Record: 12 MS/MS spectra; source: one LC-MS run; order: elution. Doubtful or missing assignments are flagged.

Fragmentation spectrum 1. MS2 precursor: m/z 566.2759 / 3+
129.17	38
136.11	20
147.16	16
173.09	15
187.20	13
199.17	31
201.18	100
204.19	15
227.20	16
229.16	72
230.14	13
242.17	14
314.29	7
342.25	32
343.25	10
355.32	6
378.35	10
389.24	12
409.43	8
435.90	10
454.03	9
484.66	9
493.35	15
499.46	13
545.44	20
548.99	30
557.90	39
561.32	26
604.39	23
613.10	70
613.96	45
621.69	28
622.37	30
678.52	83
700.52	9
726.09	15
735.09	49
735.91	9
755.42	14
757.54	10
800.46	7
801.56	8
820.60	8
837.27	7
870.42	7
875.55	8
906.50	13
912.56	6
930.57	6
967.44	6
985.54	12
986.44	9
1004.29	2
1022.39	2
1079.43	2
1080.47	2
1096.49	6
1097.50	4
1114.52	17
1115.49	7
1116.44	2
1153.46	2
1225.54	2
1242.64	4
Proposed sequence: DLLLQEDDGHGDGKGK
Probability: 99%
Bond coverage: 11 of 15
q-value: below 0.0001
Observed mass: 1695.806 Da
Peak annotations: 129.17 (y(1)-H2O); 147.16 (y(1)); 187.20 (y(2)-NH3); 201.18 (a(2)); 204.19 (y(2)); 229.16 (b(2)); 342.25 (b(3)); 378.35 (y(8)²⁺); 389.24 (y(4)); 435.90 (y(9)²⁺); 493.35 (y(10)²⁺); 548.99 (y(11)-H2O²⁺); 557.90 (y(11)²⁺); 561.32 (y(6)); 621.69 (y(12)²⁺); 678.52 (y(13)²⁺); 726.09 (y(14)-H2O²⁺); 735.09 (y(14)²⁺); 755.42 (y(8)); 870.42 (y(9)); 967.44 (y(10)-H2O); 985.54 (y(10)); 986.44 (y(10) isotope); 1096.49 (y(11)-H2O); 1114.52 (y(11)); 1115.49 (y(11) isotope); 1225.54 (y(12)-NH3); 1242.64 (y(12))

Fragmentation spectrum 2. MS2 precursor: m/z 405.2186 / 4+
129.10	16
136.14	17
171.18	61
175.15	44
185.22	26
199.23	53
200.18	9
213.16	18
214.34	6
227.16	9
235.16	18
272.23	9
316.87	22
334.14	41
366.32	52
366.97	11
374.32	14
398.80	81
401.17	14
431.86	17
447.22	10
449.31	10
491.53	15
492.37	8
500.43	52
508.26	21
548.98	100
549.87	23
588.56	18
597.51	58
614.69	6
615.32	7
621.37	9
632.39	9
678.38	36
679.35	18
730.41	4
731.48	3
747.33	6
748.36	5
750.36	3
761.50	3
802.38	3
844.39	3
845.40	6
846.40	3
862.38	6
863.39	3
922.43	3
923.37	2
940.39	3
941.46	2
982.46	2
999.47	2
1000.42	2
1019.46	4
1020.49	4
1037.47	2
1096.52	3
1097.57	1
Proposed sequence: VVIIPPHDDCTPRR
Probability: 99%
Bond coverage: 8 of 13
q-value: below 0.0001
Species: Mus musculus
Observed mass: 1616.845 Da
Peak annotations: 171.18 (a(2)); 175.15 (y(1)); 199.23 (b(2)); 213.16 (b(4)²⁺); 316.87 (y(5)²⁺); 334.14 (y(8)³⁺); 366.32 (y(9)³⁺); 374.32 (y(6)²⁺); 398.80 (y(10)³⁺); 431.86 (y(7)²⁺); 500.43 (y(8)²⁺); 548.98 (y(9)²⁺); 588.56 (y(10)-H2O²⁺); 597.51 (y(10)²⁺); 615.32 (y(5)-NH3); 632.39 (y(5)); 730.41 (y(6)-NH3); 747.33 (y(6)); 844.39 (y(7)-H2O); 845.40 (y(7)-NH3); 846.40 (y(7)-NH3 isotope); 862.38 (y(7)); 863.39 (y(7) isotope); 982.46 (y(8)-NH3); 999.47 (y(8)); 1000.42 (y(8) isotope); 1096.52 (y(9)); 1097.57 (y(9) isotope)

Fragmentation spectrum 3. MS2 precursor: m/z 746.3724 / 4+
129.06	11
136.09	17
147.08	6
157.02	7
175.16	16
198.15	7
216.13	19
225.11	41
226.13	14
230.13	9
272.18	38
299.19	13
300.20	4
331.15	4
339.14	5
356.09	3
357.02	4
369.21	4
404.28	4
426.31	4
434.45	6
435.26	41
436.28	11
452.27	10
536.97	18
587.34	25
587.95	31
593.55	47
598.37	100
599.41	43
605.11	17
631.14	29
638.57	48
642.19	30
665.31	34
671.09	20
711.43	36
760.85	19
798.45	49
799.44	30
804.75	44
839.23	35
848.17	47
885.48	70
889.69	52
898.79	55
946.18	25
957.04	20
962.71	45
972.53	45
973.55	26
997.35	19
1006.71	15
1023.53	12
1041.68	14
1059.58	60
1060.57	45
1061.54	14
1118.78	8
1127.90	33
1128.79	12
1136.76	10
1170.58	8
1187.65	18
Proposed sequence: SHGGLGFSKPRPVAESSTQSSSSIYYPR
Probability: 99%
Bond coverage: 16 of 27
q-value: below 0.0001
Species: Mus musculus
Observed mass: 2981.460 Da
Peak annotations: 136.09 (immonium Y); 175.16 (y(1)); 225.11 (b(2)); 272.18 (y(2)); 339.14 (b(4)); 356.09 (y(5)²⁺); 435.26 (y(3)); 452.27 (b(5)); 536.97 (b(16)³⁺); 598.37 (y(4)); 599.41 (y(4) isotope); 642.19 (b(19)³⁺); 671.09 (b(20)³⁺); 711.43 (y(5)); 760.85 (b(15)²⁺); 798.45 (y(6)); 799.44 (y(6) isotope); 804.75 (b(16)²⁺); 848.17 (b(17)²⁺); 885.48 (y(7)); 889.69 (b(18)-H2O²⁺); 898.79 (b(18)²⁺); 962.71 (b(19)²⁺); 972.53 (y(8)); 973.55 (y(8) isotope); 1059.58 (y(9)); 1060.57 (y(9) isotope); 1136.76 (b(23)²⁺); 1170.58 (y(10)-NH3); 1187.65 (y(10))

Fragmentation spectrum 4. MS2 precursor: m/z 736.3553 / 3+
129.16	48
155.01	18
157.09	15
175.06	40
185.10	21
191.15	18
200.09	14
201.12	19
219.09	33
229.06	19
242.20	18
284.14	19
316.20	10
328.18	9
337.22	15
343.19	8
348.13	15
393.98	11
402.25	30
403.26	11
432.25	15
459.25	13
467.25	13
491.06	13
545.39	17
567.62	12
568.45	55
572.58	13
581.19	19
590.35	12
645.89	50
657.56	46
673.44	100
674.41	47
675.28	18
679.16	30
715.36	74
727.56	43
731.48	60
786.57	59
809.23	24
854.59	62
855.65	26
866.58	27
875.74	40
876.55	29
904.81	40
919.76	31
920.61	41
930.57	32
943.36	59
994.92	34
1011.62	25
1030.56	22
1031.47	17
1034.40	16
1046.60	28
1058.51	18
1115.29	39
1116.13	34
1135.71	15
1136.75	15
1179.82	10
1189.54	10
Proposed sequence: M(+15.99)AEQDNKEAQEMIGALKER
Probability: 99%
Bond coverage: 12 of 18
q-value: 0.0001
Species: Mus musculus
Observed mass: 2206.044 Da
Peak annotations: 157.09 (y(1)-H2O); 175.06 (y(1)); 191.15 (a(2)); 201.12 (b(2)-H2O); 219.09 (b(2)); 337.22 (y(6)²⁺); 348.13 (b(3)); 393.98 (y(7)²⁺); 432.25 (y(3)); 545.39 (y(4)); 581.19 (b(10)²⁺); 645.89 (b(11)²⁺); 673.44 (y(6)); 674.41 (y(6) isotope); 786.57 (y(7)); 809.23 (y(14)²⁺); 866.58 (y(15)²⁺); 930.57 (y(16)²⁺); 994.92 (y(17)²⁺); 1030.56 (y(18)²⁺); 1046.60 (y(9))

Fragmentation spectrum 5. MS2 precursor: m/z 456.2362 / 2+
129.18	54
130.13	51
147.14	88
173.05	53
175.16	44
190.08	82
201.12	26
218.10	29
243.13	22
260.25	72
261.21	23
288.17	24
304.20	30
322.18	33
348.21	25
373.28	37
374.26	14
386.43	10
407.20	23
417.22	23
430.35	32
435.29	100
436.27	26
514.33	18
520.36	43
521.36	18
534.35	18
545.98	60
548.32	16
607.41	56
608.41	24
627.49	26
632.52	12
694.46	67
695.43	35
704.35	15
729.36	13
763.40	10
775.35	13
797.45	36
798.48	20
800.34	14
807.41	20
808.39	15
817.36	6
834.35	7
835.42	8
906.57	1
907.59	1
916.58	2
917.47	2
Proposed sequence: NCSSFLIK
Probability: 99%
Bond coverage: 7 of 7
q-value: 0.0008
Species: Mus musculus
Observed mass: 910.458 Da
Peak annotations: 129.18 (y(1)-H2O); 147.14 (y(1)); 190.08 (a(2)); 201.12 (b(2)-NH3); 218.10 (b(2)); 243.13 (y(2)-NH3); 260.25 (y(2)); 288.17 (b(3)-NH3); 304.20 (y(5)²⁺); 348.21 (y(6)²⁺); 373.28 (y(3)); 520.36 (y(4)); 521.36 (y(4) isotope); 607.41 (y(5)); 608.41 (y(5) isotope); 694.46 (y(6)); 695.43 (y(6) isotope); 797.45 (y(7)); 798.48 (y(7) isotope)

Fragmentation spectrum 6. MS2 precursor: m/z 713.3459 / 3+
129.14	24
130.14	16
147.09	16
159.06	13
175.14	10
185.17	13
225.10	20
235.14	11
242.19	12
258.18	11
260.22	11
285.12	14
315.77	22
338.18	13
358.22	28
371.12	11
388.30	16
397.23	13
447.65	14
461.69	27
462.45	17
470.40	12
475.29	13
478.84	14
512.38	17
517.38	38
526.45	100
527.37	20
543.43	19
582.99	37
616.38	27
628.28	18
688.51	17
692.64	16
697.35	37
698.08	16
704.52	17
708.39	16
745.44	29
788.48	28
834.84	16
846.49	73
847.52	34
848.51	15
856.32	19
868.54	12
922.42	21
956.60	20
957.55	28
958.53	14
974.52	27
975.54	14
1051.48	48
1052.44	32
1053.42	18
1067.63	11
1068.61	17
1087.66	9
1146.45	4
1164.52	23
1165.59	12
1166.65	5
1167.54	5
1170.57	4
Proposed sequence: SHIHSQCEELQTEVEQLK
Probability: 99%
Bond coverage: 14 of 17
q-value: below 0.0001
Species: Mus musculus
Observed mass: 2137.016 Da
Peak annotations: 129.14 (y(1)-H2O); 147.09 (y(1)); 225.10 (b(2)); 242.19 (y(2)-H2O); 260.22 (y(2)); 338.18 (b(3)); 388.30 (y(3)); 397.23 (b(7)²⁺); 461.69 (b(8)²⁺); 475.29 (b(4)); 517.38 (y(4)); 526.45 (b(9)²⁺); 582.99 (b(10)²⁺); 616.38 (y(5)); 688.51 (b(12)-H2O²⁺); 697.35 (b(12)²⁺); 745.44 (y(6)); 846.49 (y(7)); 847.52 (y(7) isotope); 922.42 (b(8)); 957.55 (y(16)²⁺ or y(8)-NH3); 974.52 (y(8)); 975.54 (y(8) isotope); 1051.48 (b(9)); 1052.44 (b(9) isotope); 1087.66 (y(9)); 1146.45 (b(10)-H2O); 1164.52 (b(10)); 1165.59 (b(10) isotope)

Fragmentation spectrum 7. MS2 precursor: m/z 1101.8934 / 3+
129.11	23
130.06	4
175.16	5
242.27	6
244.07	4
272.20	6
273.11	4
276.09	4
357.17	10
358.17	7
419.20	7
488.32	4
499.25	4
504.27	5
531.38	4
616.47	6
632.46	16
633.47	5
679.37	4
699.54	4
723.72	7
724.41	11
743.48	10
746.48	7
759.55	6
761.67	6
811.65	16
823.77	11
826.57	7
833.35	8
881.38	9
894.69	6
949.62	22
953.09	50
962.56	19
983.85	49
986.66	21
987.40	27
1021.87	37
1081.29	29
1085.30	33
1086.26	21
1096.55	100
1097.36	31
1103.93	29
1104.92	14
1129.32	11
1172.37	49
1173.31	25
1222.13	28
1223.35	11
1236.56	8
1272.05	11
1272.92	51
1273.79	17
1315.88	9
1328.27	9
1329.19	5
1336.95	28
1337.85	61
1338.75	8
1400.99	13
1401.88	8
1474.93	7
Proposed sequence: LKDFKETVSNMIHSRPSLASQTSAGSPCVGR
Probability: 90%
Bond coverage: 13 of 30
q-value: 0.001
Species: Mus musculus
Observed mass: 3302.658 Da
Peak annotations: 175.16 (y(1)); 242.27 (b(2)); 357.17 (b(3)); 504.27 (b(4)); 531.38 (y(5)); 632.46 (b(5)); 633.47 (b(5) isotope); 743.48 (b(6)-H2O); 746.48 (y(8)); 759.55 (y(16)²⁺); 761.67 (b(6)); 833.35 (y(9)); 881.38 (y(18)²⁺); 949.62 (y(19)²⁺); 1021.87 (y(29)³⁺); 1172.37 (y(23)²⁺); 1272.05 (y(25)²⁺); 1336.95 (y(26)²⁺); 1400.99 (y(27)²⁺)

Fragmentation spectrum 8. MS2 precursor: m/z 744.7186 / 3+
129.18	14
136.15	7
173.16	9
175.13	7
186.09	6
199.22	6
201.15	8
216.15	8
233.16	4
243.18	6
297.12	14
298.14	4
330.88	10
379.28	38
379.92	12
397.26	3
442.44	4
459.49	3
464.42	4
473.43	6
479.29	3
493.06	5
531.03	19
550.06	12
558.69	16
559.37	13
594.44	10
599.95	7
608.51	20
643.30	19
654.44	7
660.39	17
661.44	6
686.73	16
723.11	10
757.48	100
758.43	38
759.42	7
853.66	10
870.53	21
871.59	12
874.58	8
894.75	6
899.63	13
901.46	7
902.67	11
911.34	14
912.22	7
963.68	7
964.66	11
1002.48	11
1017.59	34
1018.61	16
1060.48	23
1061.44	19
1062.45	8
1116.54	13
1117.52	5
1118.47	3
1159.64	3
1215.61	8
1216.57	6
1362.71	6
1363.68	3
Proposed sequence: SQSFSHSIQNVFLPPSSITR
Probability: 90%
Bond coverage: 8 of 19
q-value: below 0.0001
Species: Mus musculus
Observed mass: 2231.134 Da
Peak annotations: 175.13 (y(1)); 216.15 (b(2)); 330.88 (y(6)²⁺); 379.28 (y(7)²⁺); 550.06 (y(10)-H2O²⁺ or b(10)-H2O²⁺); 558.69 (b(10)²⁺ or y(10)²⁺); 608.51 (b(11)²⁺); 643.30 (y(6)-NH3); 660.39 (y(6)); 661.44 (y(6) isotope); 757.48 (y(7)); 758.43 (y(7) isotope); 870.53 (y(8)); 871.59 (y(8) isotope); 1002.48 (b(9)); 1017.59 (y(9)); 1018.61 (y(9) isotope); 1116.54 (b(10)); 1117.52 (b(10) isotope); 1215.61 (b(11)); 1216.57 (b(11) isotope); 1362.71 (b(12)); 1363.68 (b(12) isotope)

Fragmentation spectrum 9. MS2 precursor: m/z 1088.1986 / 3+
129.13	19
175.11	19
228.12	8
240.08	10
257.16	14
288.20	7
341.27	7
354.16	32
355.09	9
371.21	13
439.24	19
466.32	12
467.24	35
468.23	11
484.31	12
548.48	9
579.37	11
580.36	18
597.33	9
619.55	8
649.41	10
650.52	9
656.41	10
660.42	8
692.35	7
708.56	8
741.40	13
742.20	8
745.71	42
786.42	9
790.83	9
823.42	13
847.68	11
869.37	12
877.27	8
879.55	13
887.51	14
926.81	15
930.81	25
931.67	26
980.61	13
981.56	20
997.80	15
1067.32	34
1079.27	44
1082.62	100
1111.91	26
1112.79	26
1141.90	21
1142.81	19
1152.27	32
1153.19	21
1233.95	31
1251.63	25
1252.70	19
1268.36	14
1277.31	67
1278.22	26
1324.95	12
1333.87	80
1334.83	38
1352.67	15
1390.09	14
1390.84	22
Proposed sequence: QQNLILSYAEDETDVEGTVNGVTHTSTGKR
Probability: 90%
Bond coverage: 12 of 29
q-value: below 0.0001
Species: Mus musculus
Observed mass: 3261.574 Da
Peak annotations: 175.11 (y(1)); 240.08 (b(2)-NH3); 257.16 (b(2)); 354.16 (b(3)-NH3); 355.09 (b(3)-NH3 isotope); 371.21 (b(3)); 466.32 (b(4)-H2O); 467.24 (b(4)-NH3); 468.23 (b(4)-NH3 isotope); 484.31 (b(4)); 548.48 (y(5) or y(16)³⁺); 579.37 (b(5)-H2O or y(11)²⁺); 580.36 (b(5)-NH3); 597.33 (b(5)); 649.41 (y(6)); 692.35 (b(6)-H2O); 786.42 (y(7)); 869.37 (y(8)-H2O); 879.55 (y(17)²⁺); 887.51 (y(8)); 1082.62 (precursor-H2O³⁺); 1152.27 (y(22)²⁺); 1233.95 (y(23)²⁺); 1277.31 (y(24)²⁺); 1333.87 (y(25)²⁺); 1390.09 (y(26)²⁺)

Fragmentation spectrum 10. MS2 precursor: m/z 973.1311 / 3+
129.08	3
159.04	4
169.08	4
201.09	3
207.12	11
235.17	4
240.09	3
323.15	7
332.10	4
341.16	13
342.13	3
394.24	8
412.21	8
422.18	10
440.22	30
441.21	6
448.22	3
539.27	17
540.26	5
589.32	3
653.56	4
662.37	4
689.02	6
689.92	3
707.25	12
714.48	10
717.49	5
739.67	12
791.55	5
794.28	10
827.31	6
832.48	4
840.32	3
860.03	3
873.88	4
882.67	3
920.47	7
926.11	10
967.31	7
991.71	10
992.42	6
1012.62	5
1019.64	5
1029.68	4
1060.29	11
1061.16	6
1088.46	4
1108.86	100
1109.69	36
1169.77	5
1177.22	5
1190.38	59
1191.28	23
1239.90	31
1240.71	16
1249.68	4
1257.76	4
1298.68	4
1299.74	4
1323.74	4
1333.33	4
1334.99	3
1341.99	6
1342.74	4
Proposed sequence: (-17.03)-QQTVVYPHMTEEDRYEVDQLQGLR
Probability: 90%
Bond coverage: 10 of 23
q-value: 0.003
Species: Mus musculus
Observed mass: 2916.371 Da
Peak annotations: 240.09 (b(2)); 323.15 (b(3)-H2O); 341.16 (b(3)); 422.18 (b(4)-H2O); 440.22 (b(4)); 441.21 (b(4) isotope); 539.27 (b(5)); 540.26 (b(5) isotope); 689.02 (y(11)²⁺); 707.25 (y(17)³⁺); 714.48 (y(6)); 739.67 (y(18)³⁺); 926.11 (y(15)²⁺); 967.31 (precursor-H2O³⁺); 991.71 (y(16)²⁺); 1060.29 (y(17)²⁺); 1108.86 (y(18)²⁺); 1190.38 (y(19)²⁺); 1239.90 (y(20)²⁺)

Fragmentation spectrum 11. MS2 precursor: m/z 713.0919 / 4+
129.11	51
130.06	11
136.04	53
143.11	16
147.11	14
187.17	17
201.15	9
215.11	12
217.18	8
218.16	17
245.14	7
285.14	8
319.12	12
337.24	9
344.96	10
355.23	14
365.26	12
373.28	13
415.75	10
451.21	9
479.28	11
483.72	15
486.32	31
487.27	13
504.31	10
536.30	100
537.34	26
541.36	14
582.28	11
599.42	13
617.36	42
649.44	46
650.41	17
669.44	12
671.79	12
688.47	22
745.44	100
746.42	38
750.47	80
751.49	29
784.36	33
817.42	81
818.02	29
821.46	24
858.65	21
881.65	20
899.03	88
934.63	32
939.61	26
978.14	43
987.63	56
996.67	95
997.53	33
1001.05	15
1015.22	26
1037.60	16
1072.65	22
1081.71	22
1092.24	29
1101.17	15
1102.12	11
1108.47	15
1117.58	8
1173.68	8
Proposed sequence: MAAAGGTVSGPSSACKPGRSTTGAPSAAADSK
Probability: 80%
Observed mass: 2848.338 Da
Peak annotations: 129.11 (y(1)-H2O); 147.11 (y(1)); 217.18 (y(2)-NH3); 649.44 (y(7)); 650.41 (y(7) isotope); 746.42 (y(8) or b(9)); 817.42 (y(9)); 987.63 (b(12)); 1015.22 (y(22)-H2O²⁺); 1092.24 (b(25)-H2O²⁺); 1101.17 (b(25)²⁺); 1117.58 (a(14))

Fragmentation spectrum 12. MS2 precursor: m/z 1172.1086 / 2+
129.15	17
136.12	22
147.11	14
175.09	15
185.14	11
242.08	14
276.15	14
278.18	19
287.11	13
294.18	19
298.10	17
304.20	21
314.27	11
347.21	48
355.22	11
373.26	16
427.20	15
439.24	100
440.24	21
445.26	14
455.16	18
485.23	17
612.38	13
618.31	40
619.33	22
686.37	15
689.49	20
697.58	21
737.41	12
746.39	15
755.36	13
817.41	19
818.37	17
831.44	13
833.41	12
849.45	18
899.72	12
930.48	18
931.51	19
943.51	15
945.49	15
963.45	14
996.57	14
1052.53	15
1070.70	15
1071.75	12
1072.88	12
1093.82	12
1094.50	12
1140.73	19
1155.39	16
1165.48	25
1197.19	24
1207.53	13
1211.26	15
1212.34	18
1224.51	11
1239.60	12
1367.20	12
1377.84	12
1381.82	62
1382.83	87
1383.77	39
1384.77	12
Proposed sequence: NADGSIQYLPIQLLAQPTAACR
Probability: 90%
Bond coverage: 10 of 21
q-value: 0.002
Species: Mus musculus
Observed mass: 2342.203 Da
Peak annotations: 136.12 (immonium Y); 175.09 (y(1)); 278.18 (y(2)); 427.20 (b(5)-H2O); 445.26 (b(5)); 618.31 (y(6)); 686.37 (b(7)); 746.39 (y(7)); 817.41 (y(8)); 831.44 (b(8)-H2O); 849.45 (b(8)); 930.48 (y(9)); 945.49 (b(9)-NH3); 1381.82 (y(13))

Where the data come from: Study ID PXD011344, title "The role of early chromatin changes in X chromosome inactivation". Species of origin: Mus musculus. The sample: strain: TX1072 female embryonic stem cell line or derived clone; material: embryonic stem cell nuclear extract; extract: anti-FLAG immunoprecipitation, on-bead digest. Proteins were digested with trypsin. The instrument in this experiment was Orbitrap Fusion; ions were fragmented by HCD. Expect fragment mass errors of up to 0.5 m/z.